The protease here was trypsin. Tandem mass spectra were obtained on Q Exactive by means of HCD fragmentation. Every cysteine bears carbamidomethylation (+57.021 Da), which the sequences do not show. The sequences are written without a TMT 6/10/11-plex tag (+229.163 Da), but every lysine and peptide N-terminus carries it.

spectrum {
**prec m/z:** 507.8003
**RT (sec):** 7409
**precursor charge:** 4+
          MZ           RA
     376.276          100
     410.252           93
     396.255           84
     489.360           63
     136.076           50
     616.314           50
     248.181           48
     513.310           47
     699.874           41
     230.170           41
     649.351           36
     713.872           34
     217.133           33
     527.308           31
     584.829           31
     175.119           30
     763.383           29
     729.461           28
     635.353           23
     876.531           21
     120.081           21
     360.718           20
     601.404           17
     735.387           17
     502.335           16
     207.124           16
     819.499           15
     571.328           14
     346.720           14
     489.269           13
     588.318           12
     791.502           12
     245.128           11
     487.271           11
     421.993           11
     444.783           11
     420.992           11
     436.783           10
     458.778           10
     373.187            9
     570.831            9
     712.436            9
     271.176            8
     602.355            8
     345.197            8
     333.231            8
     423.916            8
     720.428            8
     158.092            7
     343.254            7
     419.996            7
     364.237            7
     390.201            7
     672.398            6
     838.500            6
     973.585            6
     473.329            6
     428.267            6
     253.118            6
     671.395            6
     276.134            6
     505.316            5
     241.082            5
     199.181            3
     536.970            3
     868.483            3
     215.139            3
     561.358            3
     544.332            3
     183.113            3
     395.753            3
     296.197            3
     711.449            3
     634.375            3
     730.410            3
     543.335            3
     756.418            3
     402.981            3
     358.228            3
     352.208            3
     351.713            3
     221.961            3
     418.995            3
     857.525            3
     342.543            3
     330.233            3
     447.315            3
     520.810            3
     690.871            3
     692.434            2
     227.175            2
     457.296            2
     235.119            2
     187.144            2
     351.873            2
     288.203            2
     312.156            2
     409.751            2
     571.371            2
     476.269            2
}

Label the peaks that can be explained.
y1 at 376.28; y2 at 489.36; tag ion at 230.17; b9++ at 649.35; b10++ at 713.87; b8++ at 584.83; b1 at 345.20; b4++ at 364.24; b5-NH3 at 838.50; b5++ at 428.27; b3 at 571.37

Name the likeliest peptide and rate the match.
DIIRQPSEEEIIK
Chance of being right: 99%

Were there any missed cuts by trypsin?
1 left uncut: after R4.